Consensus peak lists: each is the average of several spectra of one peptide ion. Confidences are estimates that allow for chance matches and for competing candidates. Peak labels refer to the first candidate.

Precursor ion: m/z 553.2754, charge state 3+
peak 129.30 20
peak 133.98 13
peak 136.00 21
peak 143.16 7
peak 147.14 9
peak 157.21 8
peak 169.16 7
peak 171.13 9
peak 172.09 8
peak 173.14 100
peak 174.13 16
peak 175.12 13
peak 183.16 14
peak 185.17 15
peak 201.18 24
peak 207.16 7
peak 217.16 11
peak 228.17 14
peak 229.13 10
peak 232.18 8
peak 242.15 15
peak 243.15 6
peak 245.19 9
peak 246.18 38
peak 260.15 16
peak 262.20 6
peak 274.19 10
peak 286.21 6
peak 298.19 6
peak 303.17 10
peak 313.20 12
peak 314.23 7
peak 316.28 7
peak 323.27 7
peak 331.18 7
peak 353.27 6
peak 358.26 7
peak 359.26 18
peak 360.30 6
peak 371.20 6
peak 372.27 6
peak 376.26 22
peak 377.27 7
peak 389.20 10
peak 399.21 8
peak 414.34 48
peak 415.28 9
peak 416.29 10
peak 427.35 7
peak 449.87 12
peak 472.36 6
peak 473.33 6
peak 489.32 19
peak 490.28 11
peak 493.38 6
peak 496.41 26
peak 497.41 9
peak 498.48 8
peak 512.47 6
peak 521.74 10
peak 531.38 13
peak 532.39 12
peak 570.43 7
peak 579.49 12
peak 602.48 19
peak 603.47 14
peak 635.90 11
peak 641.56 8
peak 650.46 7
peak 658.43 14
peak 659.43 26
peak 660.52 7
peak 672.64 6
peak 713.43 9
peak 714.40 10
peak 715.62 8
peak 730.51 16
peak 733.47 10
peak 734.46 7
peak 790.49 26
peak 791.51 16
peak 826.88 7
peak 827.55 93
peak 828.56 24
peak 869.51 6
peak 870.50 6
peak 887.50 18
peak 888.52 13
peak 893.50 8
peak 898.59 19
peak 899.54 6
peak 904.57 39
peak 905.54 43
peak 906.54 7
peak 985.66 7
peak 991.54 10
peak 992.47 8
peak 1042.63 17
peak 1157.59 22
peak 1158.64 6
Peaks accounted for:
- 129.30: b2
- 157.21: y1-H2O
- 228.17: b3 or y2-H2O
- 246.18: y2
- 359.26: y3
- 414.34: y7²⁺
- 416.29: b9²⁺
- 449.87: y8²⁺
- 493.38: y9²⁺
- 496.41: y4
- 497.41: y4+i
- 570.43: y11-H2O²⁺
- 579.49: y11²⁺
- 635.90: y12²⁺
- 650.46: b13²⁺
- 659.43: y5
- 660.52: y5+i
- 713.43: y6-NH3
- 730.51: y6
- 733.47: b15-H2O²⁺
- 827.55: y7
- 828.56: y7+i
- 898.59: y8
- 899.54: y8+i
- 985.66: y9
- 1042.63: y10
- 1157.59: y11
- 1158.64: y11+i
Proposed peptide: GAVC(cam)LDGSAPAYHLAR
Chance of being right: 99%
Formula: C71H112N22O22S | Theoretical neutral mass: 1656.8042 Da | Intensity explained: 36% | Backbone bonds with an ion: 12 of 15 | Residues whose order the peaks leave open: G1-A2, V3-C4, A15-R16

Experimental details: In terms of species, the sample is from Zea mays. Ions fragmented via HCD. The fragment scans are low resolution (about ±0.5 m/z).